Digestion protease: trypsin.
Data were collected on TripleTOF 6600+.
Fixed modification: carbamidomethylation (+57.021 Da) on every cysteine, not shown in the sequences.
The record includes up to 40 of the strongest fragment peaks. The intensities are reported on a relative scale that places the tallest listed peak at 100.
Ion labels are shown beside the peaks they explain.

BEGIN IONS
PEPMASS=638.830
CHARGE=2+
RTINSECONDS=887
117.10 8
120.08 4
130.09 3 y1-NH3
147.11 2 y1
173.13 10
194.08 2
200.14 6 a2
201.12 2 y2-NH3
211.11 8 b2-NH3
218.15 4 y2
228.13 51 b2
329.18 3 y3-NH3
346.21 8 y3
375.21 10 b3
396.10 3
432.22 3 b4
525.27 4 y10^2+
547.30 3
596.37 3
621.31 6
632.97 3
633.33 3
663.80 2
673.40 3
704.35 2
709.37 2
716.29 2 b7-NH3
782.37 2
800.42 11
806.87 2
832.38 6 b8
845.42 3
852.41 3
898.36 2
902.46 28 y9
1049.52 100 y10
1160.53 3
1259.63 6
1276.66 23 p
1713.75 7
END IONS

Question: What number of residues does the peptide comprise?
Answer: It contains 12 residues.

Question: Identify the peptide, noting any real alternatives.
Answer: VQFGGDEVVQAK
Confidence in the match: almost certain, 99%

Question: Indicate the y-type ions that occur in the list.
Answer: y1, y2, y3, y9 and y10.

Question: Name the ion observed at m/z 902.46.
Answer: m/z 902.46 is y9: the last 9 residues (GGDEVVQAK), charge 1+.

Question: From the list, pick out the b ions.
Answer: b2, b3, b4 and b8.